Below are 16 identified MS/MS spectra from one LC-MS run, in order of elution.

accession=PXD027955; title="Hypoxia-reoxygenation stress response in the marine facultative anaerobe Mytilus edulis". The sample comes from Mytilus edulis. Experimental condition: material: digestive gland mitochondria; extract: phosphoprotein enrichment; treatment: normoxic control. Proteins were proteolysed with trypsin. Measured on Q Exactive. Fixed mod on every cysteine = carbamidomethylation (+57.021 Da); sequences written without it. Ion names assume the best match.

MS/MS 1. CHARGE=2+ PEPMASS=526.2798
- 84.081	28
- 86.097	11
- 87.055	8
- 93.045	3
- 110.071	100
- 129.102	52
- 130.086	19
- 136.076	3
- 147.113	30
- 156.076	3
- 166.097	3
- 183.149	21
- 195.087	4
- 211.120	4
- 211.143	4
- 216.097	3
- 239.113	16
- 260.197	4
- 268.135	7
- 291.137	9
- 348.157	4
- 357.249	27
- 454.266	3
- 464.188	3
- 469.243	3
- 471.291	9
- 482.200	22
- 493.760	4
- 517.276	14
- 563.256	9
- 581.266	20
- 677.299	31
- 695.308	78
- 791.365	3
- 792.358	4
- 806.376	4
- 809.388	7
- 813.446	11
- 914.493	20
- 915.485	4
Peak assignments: 147.113: y1 +K; 260.197: y2 +I; 357.249: y3 +P; 471.291: y4 +N; 813.446: y7 +NEV; 914.493: y8 +T; 239.113: b2 +HT; 482.200: b4 +NE; 581.266: b5 +V; 291.137: b5++; 695.308: b6 +N; 348.157: b6++; 792.358: b7 +P; 129.102: y1-H2O; 130.086: y1-NH3; 454.266: y4-NH3; 464.188: b4-H2O; 563.256: b5-H2O; 677.299: b6-H2O; 211.120: a2; 517.276: prec-H2O++; 183.149: int(PI-CO); 211.143: int(PI); 216.097: int(TN); 84.081: immonium K-NH3; 86.097: immonium L/I; 87.055: immonium N; 110.071: immonium H
Possible peptides: {"HTNEVNPIK": "99%"}
Modifications: none | Formula: C45H74N14O15 | Precursor mass error: -0.7 ppm | Backbone bonds with an ion: 7 of 8 | Taxon: Mytilus edulis | Order taken from the database: N3-E4

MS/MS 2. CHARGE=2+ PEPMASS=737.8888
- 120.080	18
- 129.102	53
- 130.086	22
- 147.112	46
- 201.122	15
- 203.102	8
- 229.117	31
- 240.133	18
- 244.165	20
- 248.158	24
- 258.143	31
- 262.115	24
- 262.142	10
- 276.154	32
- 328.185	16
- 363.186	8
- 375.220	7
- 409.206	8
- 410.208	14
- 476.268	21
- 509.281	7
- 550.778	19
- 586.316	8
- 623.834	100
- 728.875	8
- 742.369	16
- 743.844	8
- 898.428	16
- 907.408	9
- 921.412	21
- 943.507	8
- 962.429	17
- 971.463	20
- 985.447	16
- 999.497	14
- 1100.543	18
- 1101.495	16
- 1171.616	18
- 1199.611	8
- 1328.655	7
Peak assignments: 147.112: y1 +K; 276.154: y2 +E; 375.220: y3 +V; 476.268: y4 +T; 623.834: y10++; 229.117: b2 +LD; 742.369: b6; 999.497: b8 +KE; 1100.543: b9 +T; 550.778: b9++; 1199.611: b10 +V; 1328.655: b11 +E; 129.102: y1-H2O; 130.086: y1-NH3; 258.143: y2-H2O; 201.122: a2; 1171.616: a10; 728.875: prec-H2O++
Possible peptides: {"LDLREDKETVEK": "99%"}
Modifications: none | Formula: C62H107N17O24 | Precursor mass error: -3.0 ppm | Backbone bonds with an ion: 6 of 11 | Taxon: Mytilus edulis | Order taken from the database: L1-D2, L3-D6, K7-E8

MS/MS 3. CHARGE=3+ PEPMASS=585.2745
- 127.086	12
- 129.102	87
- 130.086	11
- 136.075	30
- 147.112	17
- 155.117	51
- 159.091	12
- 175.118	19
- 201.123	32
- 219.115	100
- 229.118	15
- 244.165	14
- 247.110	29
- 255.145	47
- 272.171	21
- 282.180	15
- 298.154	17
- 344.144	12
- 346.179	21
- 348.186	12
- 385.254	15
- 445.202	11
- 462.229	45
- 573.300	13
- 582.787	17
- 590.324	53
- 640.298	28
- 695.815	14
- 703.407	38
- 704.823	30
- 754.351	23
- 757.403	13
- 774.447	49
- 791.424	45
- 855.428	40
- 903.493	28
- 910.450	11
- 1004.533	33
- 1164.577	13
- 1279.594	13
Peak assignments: 147.112: y1 +K; 348.186: y3 +NS; 462.229: y4 +N; 590.324: y5 +K; 703.407: y6 +L; 774.447: y7 +A; 903.493: y8 +E; 1004.533: y9 +T; 1164.577: y10 +C; 582.787: y10++; 1279.594: y11 +D; 640.298: y11++; 704.823: y12++ +E; 754.351: y13++ +V; 247.110: b2 +M(+15.99)V; 346.179: b3 +V; 129.102: y1-H2O; 130.086: y1-NH3; 445.202: y4-NH3; 573.300: y5-NH3; 695.815: y12-H2O++; 282.180: b3-CH4SO; 219.115: a2; 201.123: int(VE-CO); 229.118: int(VE); 344.144: int(VED)
Possible peptides: {"M(+15.99)VVEDCTEALKNNSK": "99%"}
Modifications: oxidation on M1 | Formula: C70H120N20O28S2 | Precursor mass error: -0.3 ppm | Backbone bonds with an ion: 12 of 14 | Taxon: Mytilus edulis | Order taken from the database: M1-V2, N13-S14

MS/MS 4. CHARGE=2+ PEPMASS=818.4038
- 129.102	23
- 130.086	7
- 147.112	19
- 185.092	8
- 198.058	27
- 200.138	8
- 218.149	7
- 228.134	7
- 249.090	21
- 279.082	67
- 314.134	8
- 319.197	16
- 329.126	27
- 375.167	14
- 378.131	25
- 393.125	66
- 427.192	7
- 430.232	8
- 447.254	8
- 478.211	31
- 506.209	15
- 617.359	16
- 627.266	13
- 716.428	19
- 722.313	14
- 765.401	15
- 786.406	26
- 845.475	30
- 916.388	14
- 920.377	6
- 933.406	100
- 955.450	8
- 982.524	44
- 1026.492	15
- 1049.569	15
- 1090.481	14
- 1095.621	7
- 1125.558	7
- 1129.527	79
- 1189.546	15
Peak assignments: 147.112: y1 +K; 218.149: y2 +A; 319.197: y3 +T; 447.254: y4 +Q; 617.359: y6 +AV; 716.428: y7 +V; 845.475: y8 +E; 982.524: y9 +H; 1095.621: y10 +L; 249.090: b2 +TM(+15.99); 378.131: b3 +E; 920.377: b7; 1090.481: b9 +VA; 1189.546: b10 +V; 129.102: y1-H2O; 130.086: y1-NH3; 200.138: y2-H2O; 430.232: y4-NH3; 185.092: b2-CH4SO; 314.134: b3-CH4SO; 955.450: b8-CH4SO; 1125.558: b10-CH4SO; 786.406: prec-CH4SO++
Possible peptides: {"TM(+15.99)EYLHEVAVQTAK": "99%"}
Modifications: oxidation on M2 | Formula: C71H114N18O24S | Precursor mass error: -2.7 ppm | Backbone bonds with an ion: 12 of 13 | Taxon: Mytilus edulis | Order taken from the database: T1-M2
Another precursor seems to contribute: M(+15.99)MNIPVPNSQEACK [z=2] - 279.082: b2; 393.125: b3; 506.209: b4; 722.313: y6; 933.406: y8; 1129.527: y10

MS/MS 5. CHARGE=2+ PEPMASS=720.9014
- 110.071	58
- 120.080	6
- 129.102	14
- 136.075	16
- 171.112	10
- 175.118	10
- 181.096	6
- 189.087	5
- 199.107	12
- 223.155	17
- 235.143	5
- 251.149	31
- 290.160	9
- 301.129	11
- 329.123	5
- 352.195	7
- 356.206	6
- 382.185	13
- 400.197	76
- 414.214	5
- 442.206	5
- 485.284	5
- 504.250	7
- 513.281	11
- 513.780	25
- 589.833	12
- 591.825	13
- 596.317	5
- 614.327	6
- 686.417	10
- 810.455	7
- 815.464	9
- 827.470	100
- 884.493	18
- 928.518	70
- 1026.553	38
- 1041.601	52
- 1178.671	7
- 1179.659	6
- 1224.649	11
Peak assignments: 175.118: y1 +R; 504.250: y4 +TNN; 827.470: y7 +PLL; 928.518: y8 +T; 1041.601: y9 +L; 589.833: y10++ +H; 400.197: b3 +VYH; 513.281: b4 +L; 614.327: b5 +T; 382.185: b3-H2O; 596.317: b5-H2O; 235.143: a2; 485.284: a4; 171.112: int(TP-CO); 181.096: int(TP-H2O); 199.107: int(TP); 223.155: int(HL-CO); 251.149: int(HL); 301.129: int(YH); 352.195: int(HLT); 414.214: int(YHL); 110.071: immonium H; 136.075: immonium Y
Possible peptides: {"VYHLTPLLTNNR": "99%"}
Modifications: none | Formula: C65H105N19O18 | Precursor mass error: -0.2 ppm | Backbone bonds with an ion: 6 of 11 | Taxon: Mytilus edulis | Order taken from the database: V1-Y2, P6-L8, T9-N11

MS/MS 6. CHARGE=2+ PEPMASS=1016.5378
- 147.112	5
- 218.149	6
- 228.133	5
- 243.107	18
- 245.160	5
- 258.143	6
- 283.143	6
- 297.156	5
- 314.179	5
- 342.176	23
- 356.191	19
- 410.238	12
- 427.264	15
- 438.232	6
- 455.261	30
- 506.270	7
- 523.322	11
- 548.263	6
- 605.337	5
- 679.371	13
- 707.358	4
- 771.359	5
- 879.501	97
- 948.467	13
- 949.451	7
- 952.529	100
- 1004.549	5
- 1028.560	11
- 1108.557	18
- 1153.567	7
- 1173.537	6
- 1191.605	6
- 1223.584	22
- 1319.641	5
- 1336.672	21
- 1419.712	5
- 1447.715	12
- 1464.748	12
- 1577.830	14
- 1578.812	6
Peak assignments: 147.112: y1 +K; 879.501: y8; 1108.557: y11 +GGD; 1223.584: y12 +D; 1336.672: y13 +L; 1464.748: y14 +Q; 1577.830: y15 +I; 228.133: b3 +IGG; 356.191: b4 +Q; 455.261: b5 +V; 1153.567: b12; 258.143: y2-NH3; 1319.641: y13-NH3; 1447.715: y14-NH3; 438.232: b5-NH3; 679.371: b7-NH3; 427.264: a5; 243.107: int(GGQ); 342.176: int(GGQV); 506.270: int(PGHTI); 605.337: int(PGHTIV)
Possible peptides: {"IGGQVIQLDGGDPGHTIVQK": "90%"}
Modifications: none | Formula: C88H146N26O29 | Precursor mass error: -6.8 ppm | Backbone bonds with an ion: 9 of 19 | Order taken from the database: I1-G3, G10-D12, P13-Q19

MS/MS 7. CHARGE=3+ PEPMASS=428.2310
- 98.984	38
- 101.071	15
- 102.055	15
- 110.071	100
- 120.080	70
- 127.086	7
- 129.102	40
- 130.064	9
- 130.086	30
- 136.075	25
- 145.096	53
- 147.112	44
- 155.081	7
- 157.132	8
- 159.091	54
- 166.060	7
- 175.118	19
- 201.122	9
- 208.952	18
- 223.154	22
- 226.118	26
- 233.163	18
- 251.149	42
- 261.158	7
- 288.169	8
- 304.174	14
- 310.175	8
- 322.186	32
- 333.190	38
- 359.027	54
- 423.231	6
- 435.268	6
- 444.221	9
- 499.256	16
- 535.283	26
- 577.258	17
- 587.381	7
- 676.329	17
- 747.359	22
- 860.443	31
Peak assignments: 147.112: y1 +K; 333.190: y2 +W; 577.258: y4 +DE; 676.329: y5 +V; 747.359: y6 +A; 860.443: y7 +L; 499.256: y8++ +H; 423.231: b4; 304.174: b6++ +LA; 129.102: y1-H2O; 130.086: y1-NH3; 444.221: y3-H2O; 155.081: b2-H2O; 145.096: a2; 223.154: int(LH-CO); 251.149: int(LH); 322.186: int(ALH); 435.268: int(ALHL); 102.055: immonium E; 110.071: immonium H; 159.091: immonium W
Possible peptides: {"TALHLAVDEWK": "99%"}
Modifications: none | Formula: C59H91N15O17 | Precursor mass error: -0.4 ppm | Backbone bonds with an ion: 7 of 10 | Order taken from the database: T1-L3, D8-E9

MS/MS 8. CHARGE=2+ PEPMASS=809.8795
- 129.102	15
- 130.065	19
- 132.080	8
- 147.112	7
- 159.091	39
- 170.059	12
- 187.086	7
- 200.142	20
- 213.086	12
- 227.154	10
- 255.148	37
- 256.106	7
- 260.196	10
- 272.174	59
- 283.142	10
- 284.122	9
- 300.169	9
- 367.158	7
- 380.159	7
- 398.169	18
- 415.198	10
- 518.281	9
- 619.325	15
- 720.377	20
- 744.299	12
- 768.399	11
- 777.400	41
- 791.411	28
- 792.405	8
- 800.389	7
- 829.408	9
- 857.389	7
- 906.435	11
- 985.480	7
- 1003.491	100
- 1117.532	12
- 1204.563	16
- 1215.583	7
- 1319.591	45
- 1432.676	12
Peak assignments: 147.112: y1 +K; 260.196: y2 +L; 518.281: y4 +EE; 619.325: y5 +T; 720.377: y6 +T; 791.411: y7 +A; 906.435: y8 +D; 1003.491: y9 +P; 1117.532: y10 +N; 1204.563: y11 +S; 1319.591: y12 +D; 1432.676: y13 +L; 300.169: b2 +WL; 415.198: b3 +D; 129.102: y1-H2O; 985.480: y9-H2O; 272.174: a2; 213.086: int(PD); 284.122: int(PDA); 159.091: immonium W
Possible peptides: {"WLDSNPDATTEELK": "99%"}
Modifications: none | Formula: C70H107N17O27 | Precursor mass error: -4.8 ppm | Backbone bonds with an ion: 12 of 13 | Taxon: Mytilus edulis | Order taken from the database: none

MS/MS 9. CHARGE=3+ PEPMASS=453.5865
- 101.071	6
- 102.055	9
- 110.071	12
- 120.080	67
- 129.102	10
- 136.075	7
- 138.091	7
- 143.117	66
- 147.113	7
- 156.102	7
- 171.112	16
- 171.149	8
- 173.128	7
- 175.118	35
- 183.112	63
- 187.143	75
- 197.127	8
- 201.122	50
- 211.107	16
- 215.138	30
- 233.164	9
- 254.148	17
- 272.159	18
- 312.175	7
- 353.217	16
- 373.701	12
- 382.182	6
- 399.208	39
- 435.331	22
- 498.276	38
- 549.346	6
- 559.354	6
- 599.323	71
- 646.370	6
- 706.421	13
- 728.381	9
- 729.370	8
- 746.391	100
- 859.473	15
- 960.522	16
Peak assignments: 175.118: y1 +R; 312.175: y2 +H; 399.208: y3 +S; 498.276: y4 +V; 599.323: y5 +T; 746.391: y6 +F; 373.701: y6++; 859.473: y7 +L; 382.182: y3-NH3; 728.381: y6-H2O; 729.370: y6-NH3; 211.107: b2-H2O; 102.055: a1; 201.122: a2; 143.117: int(GI-CO); 171.112: int(GI); 187.143: int(IT-CO); 197.127: int(IT-H2O); 215.138: int(IT); 254.148: int(GIT-H2O); 272.159: int(GIT); 110.071: immonium H; 120.080: immonium F
Possible peptides: {"EVGITLFTVSHR": "99%"}
Modifications: none | Formula: C61H99N17O18 | Precursor mass error: +1.7 ppm | Backbone bonds with an ion: 7 of 11 | Taxon: Mytilus edulis | Order taken from the database: E1-T5

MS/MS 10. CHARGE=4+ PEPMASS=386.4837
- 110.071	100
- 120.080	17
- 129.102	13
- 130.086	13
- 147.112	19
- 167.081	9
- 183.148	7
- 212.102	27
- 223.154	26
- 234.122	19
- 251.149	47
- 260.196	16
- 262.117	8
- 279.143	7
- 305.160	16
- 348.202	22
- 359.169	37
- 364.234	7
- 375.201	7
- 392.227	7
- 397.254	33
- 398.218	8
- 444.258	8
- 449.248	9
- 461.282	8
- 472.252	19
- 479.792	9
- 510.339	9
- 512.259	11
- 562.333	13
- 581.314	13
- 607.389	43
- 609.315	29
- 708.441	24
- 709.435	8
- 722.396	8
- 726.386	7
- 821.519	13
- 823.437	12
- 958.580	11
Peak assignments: 147.112: y1 +K; 260.196: y2 +I; 397.254: y3 +H; 510.339: y4 +I; 607.389: y5 +P; 708.441: y6 +T; 821.519: y7 +L; 958.580: y8 +H; 479.792: y8++; 472.252: b4; 722.396: b6 +LH; 129.102: y1-H2O; 130.086: y1-NH3; 183.148: a2; 444.258: a4; 212.102: int(PN); 223.154: int(LH-CO); 234.122: int(NF-CO); 251.149: int(LH); 262.117: int(NF); 348.202: int(PIH); 359.169: int(PNF); 364.234: int(LHL); 375.201: int(NFL); 398.218: int(FLH); 449.248: int(HLTP); 461.282: int(PIHI); 512.259: int(NFLH); 609.315: int(PNFLH); 110.071: immonium H; 120.080: immonium F
Possible peptides: {"IPNFLHLTPIHIK": "99%"}
Modifications: none | Formula: C75H119N19O16 | Precursor mass error: -1.6 ppm | Backbone bonds with an ion: 9 of 12 | Taxon: Mytilus edulis | Order taken from the database: I1-F4

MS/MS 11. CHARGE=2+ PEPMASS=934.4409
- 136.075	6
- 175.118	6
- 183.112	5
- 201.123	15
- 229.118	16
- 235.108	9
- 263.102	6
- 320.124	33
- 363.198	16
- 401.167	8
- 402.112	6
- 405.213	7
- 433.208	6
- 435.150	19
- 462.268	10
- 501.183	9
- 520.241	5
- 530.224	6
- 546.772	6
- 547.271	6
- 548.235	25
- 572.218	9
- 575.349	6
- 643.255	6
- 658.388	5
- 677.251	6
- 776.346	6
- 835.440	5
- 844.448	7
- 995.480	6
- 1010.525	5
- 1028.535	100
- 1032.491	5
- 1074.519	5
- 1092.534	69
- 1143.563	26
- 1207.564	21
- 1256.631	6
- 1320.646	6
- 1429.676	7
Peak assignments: 175.118: y1 +R; 363.198: y3 +ST; 462.268: y4 +V; 575.349: y5 +I; 995.480: y9; 1092.534: y10 +P; 546.772: y10++; 1207.564: y11 +D; 1320.646: y12 +I; 229.118: b2 +LD; 433.208: b4 +FG; 548.235: b5 +D; 776.346: b7 +ID; 658.388: y6-CH4SO; 844.448: y8-CH4SO; 1028.535: y10-CH4SO; 1074.519: y10-H2O; 1143.563: y11-CH4SO; 530.224: b5-H2O; 201.123: a2; 405.213: a4; 520.241: a5; 235.108: int(DF-CO); 263.102: int(DF); 320.124: int(DFG); 401.167: int(GDID); 435.150: int(DFGD); 547.271: y10++ isotope
Possible peptides: {"LDFGDIDPSGEM(+15.99)IVSTR": "99%"}
Modifications: oxidation on M12 | Formula: C79H126N20O30S | Precursor mass error: +0.2 ppm | Backbone bonds with an ion: 10 of 16 | Taxon: Mytilus edulis | Order taken from the database: L1-D2, F3-G4, S9-M12, S15-T16

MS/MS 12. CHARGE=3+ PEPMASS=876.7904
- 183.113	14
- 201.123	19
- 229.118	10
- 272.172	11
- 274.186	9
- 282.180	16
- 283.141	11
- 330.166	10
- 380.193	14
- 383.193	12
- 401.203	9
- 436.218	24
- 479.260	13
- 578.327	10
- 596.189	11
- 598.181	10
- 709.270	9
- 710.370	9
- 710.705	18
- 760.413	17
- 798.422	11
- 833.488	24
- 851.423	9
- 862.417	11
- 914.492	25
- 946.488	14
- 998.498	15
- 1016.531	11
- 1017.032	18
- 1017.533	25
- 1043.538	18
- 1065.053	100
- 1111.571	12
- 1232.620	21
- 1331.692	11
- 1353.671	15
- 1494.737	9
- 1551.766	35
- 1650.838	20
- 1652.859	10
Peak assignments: 272.172: y2 +PR; 760.413: y6; 946.488: y7 +W; 1017.533: y8 +A; 1232.620: y10 +SQ; 1331.692: y11 +V; 1494.737: y12 +Y; 1551.766: y13 +G; 1650.838: y14 +V; 1016.531: y18++; 1065.053: y19++ +P; 201.123: b2 +VT; 183.113: b2-H2O; 282.180: b3-H2O; 862.417: b9-NH3; 229.118: int(VE); 283.141: int(PGQ); 330.166: int(TVE); 380.193: int(PPGQ); 401.203: int(TVEA); 479.260: int(PPGQV); 578.327: int(PPGQVV); 1017.032: y18++ isotope
Possible peptides: {"VTVEAPPGQVVGYVSQAWSLCKPR": "99%"}
Modifications: only the fixed ones | Formula: C118H186N32O34S | Precursor mass error: -1.4 ppm | Backbone bonds with an ion: 12 of 23 | Taxon: Mytilus edulis | Order taken from the database: V1-T2, V3-A5, P7-V10, S15-Q16, S19-K22, P23-R24

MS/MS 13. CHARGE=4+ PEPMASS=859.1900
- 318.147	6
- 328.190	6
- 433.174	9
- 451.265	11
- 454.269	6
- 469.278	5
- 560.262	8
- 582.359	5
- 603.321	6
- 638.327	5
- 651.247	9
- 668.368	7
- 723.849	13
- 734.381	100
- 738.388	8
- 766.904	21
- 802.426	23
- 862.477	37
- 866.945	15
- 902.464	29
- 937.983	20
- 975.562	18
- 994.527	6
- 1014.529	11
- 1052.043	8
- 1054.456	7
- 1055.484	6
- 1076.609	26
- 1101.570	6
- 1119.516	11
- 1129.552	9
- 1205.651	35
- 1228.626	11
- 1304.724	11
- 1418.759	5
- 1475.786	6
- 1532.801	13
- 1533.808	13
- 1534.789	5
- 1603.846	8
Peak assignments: 451.265: y3 +LYR; 734.381: y6 +PGE; 862.477: y7 +K; 975.562: y8 +I; 1076.609: y9 +T; 1205.651: y10 +E; 1304.724: y11 +V; 1418.759: y12 +N; 1475.786: y13 +G; 738.388: y13++; 1532.801: y14 +G; 766.904: y14++; 1603.846: y15 +A; 802.426: y15++; 866.945: y16++ +E; 902.464: y17++ +A; 937.983: y18++ +A; 994.527: y19++ +L; 1052.043: y20++ +D; 1101.570: y21++ +V; 318.147: b3 +AM(+15.99)V; 433.174: b4 +D; 651.247: b6 +AM(+15.99); 1119.516: b11; 560.262: b11++; 723.849: b14++ +IVD; 454.269: int(PGSVI); 1533.808: y14 isotope
Possible peptides: {"AM(+15.99)VDAM(+15.99)KPGSVIVDLAAEAGGNVETIKPGELYR": "99%"}
Modifications: oxidation on M2 and oxidation on M6 | Formula: C148H245N39O50S2 | Precursor mass error: +1.2 ppm | Backbone bonds with an ion: 21 of 32 | Taxon: Mytilus edulis | Order taken from the database: A1-V3, A5-M6, K7-V11, P28-E30, L31-R33

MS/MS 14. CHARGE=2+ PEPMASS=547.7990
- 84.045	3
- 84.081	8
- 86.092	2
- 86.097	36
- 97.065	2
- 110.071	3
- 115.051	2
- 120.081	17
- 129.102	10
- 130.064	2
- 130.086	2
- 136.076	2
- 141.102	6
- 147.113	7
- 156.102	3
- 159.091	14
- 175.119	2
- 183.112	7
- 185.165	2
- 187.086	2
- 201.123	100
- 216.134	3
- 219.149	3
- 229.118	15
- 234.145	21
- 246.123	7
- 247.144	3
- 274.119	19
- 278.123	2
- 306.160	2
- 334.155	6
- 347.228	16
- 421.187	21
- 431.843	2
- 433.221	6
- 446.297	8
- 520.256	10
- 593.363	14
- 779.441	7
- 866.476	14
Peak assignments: 147.113: y1 +K; 234.145: y2 +S; 347.228: y3 +I; 446.297: y4 +V; 593.363: y5 +F; 779.441: y6 +W; 866.476: y7 +S; 229.118: b2 +DL; 129.102: y1-H2O; 130.086: y1-NH3; 216.134: y2-H2O; 201.123: a2; 219.149: int(FV-CO); 246.123: int(SW-CO); 247.144: int(FV); 274.119: int(SW); 306.160: int(WF-CO); 334.155: int(WF); 421.187: int(SWF); 433.221: int(WFV); 520.256: int(SWFV); 84.081: immonium K-NH3; 86.097: immonium L/I; 120.081: immonium F; 159.091: immonium W
Possible peptides: {"DLSWFVISK": "99%"}
Modifications: none | Formula: C53H79N11O14 | Precursor mass error: +2.4 ppm | Backbone bonds with an ion: 7 of 8 | Taxon: Mytilus edulis | Order taken from the database: D1-L2

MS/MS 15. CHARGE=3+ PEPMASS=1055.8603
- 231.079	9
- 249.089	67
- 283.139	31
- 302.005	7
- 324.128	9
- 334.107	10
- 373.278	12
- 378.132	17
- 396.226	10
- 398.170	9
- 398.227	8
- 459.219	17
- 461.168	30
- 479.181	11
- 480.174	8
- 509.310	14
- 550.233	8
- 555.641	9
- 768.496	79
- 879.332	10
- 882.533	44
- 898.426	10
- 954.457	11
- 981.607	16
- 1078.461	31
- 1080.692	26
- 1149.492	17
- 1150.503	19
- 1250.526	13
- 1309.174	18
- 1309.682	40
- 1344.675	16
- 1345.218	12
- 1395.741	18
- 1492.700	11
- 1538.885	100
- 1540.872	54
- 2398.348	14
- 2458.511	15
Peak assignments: 373.278: y3 +LLK; 768.496: y7; 882.533: y8 +N; 981.607: y9 +V; 1538.885: y14; 249.089: b2 +M(+15.99)T; 378.132: b3 +E; 479.181: b4 +T; 231.079: b2-H2O; 461.168: b4-H2O; 283.139: int(PGQ); 324.128: int(ADH); 398.170: int(YYA); 459.219: int(PFVD); 509.310: int(PGQIL)
Possible peptides: {"M(+15.99)TETASGGNYYADHLPFVDVVNPGQILLK": "90%"}
Modifications: oxidation on M1 | Formula: C142H217N35O45S | Precursor mass error: +3.2 ppm | Backbone bonds with an ion: 8 of 28 | Taxon: Mytilus edulis | Order taken from the database: M1-T2, A5-L15, P16-V20, P23-I26, L27-K29

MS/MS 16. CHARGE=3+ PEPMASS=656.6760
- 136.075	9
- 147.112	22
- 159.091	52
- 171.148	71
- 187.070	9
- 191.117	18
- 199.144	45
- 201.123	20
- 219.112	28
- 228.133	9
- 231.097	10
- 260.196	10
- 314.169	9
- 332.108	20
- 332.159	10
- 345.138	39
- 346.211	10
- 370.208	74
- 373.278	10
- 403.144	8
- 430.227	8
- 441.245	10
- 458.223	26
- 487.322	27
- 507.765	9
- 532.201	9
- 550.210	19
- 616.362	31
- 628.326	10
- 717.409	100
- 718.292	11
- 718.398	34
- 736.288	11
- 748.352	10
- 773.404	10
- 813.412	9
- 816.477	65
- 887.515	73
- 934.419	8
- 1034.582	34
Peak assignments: 147.112: y1 +K; 260.196: y2 +L; 373.278: y3 +L; 487.322: y4 +N; 616.362: y5 +E; 717.409: y6 +T; 816.477: y7 +V; 887.515: y8 +A; 1034.582: y9 +F; 199.144: b2 +VV; 346.211: b3 +F; 748.352: b7; 934.419: b8 +W; 171.148: a2; 191.117: int(FA-CO); 201.123: int(VT); 219.112: int(FA); 228.133: int(NL); 231.097: int(TE); 332.108: int(TDD); 345.138: int(TEN); 403.144: int(ATDD); 458.223: int(TENL); 159.091: immonium W
Possible peptides: {"VVFATDDWFAVTENLLK": "99%"}
Modifications: none | Formula: C93H138N20O27 | Precursor mass error: +1.1 ppm | Backbone bonds with an ion: 12 of 16 | Order taken from the database: A4-D7